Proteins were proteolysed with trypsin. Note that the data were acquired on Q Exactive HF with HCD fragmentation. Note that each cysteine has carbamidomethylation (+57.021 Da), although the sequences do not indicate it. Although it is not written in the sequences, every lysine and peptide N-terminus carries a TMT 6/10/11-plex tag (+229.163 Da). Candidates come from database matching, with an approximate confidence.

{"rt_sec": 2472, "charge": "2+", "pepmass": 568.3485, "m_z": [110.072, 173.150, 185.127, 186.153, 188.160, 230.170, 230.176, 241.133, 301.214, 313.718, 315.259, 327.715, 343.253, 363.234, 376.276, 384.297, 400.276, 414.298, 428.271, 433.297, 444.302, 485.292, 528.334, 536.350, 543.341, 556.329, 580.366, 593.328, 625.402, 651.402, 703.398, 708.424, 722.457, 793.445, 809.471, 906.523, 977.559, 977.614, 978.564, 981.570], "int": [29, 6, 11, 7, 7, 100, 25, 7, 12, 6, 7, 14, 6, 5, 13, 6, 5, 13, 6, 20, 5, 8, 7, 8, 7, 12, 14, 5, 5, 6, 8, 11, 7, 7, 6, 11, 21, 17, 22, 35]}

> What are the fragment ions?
{"230.170": "intact tag", "376.276": "y(1)", "400.276": "a(2)", "428.271": "b(2)", "433.297": "y(2)", "485.292": "b(3)", "528.334": "a(4)", "556.329": "b(4)", "580.366": "y(3)", "651.402": "y(4)", "703.398": "b(5)", "708.424": "y(5)", "809.471": "y(6)"}

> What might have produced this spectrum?
#1 PTGAFGK (prob. 99%)

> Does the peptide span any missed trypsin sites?
The peptide contains none.

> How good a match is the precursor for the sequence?
Referenced to the computed m/z of 568.3474, the error is +1.9 ppm.

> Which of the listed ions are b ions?
b2, b3, b4 and b5.

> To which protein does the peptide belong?
Peroxiredoxin-5, mitochondrial (PRDX5, P30044), residues 153 to 159.